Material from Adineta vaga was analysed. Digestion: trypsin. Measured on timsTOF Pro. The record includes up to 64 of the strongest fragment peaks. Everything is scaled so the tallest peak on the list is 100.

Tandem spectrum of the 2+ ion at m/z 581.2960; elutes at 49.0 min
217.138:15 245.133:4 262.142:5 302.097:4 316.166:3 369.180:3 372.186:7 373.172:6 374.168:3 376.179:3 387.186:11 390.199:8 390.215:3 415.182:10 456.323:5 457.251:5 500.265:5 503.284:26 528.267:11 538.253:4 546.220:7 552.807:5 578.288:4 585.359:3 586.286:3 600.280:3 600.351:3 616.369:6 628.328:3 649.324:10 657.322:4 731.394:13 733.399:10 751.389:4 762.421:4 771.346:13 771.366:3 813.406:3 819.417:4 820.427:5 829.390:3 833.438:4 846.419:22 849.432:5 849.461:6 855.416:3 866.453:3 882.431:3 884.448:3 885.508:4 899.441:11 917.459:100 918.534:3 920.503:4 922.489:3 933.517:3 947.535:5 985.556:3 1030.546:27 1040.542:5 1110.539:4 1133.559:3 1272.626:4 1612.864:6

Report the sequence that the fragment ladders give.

Converting the precursor at m/z 581.2960 (2+) to neutral mass gives 1160.577 Da.

From a start of water plus a proton (19.018), the y ions read from the C-terminal end:
y2 262.142: +243.124 = a gap that may be D + K, or R + S (this step gives no order)
y3 390.199: +128.057 = Q
y4 503.284: +113.085 = L/I
y5 616.369: +113.085 = L/I
y6 731.394: +115.025 = D
y7 846.419: +115.025 = D
y8 917.459: +71.040 = A
y9 1030.546: +113.087 = L/I
What is left from the last y ion to MH+: 131.04 = M

With a proton (1.007) as the starting point, the b ladder from the N-terminus reads:
b2 245.133: +244.126 = a gap that may be F + P, or L/I + M (this step gives no order)
b3 316.166: +71.033 = A
b5 546.220: +230.054 = perhaps D + D

From these steps alone: MLADDLLQ[243.124]. L = Leu or Ile.

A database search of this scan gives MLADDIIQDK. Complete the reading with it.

DK accounts for the 243.124 gap (calc. 243.122).
Calculated mass 1160.575 Da; observed 1160.577 Da.

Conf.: 0.99
Explained peaks: 917.46 = y8 | 1030.55 = y9 | 503.28 = y4 | 846.42 = y7 | 217.14 = a2 | 731.39 = y6 | 899.44 = y8-H2O | 415.18 = int LADD | 390.20 = y3 | 546.22 = b5 | 372.19 = y3-H2O | 373.17 = y3-NH3 | 616.37 = y5 | 262.14 = y2 | 302.10 = int ADD | 245.13 = b2 | 829.39 = y7-NH3 | 882.43 = b8-H2O | 316.17 = b3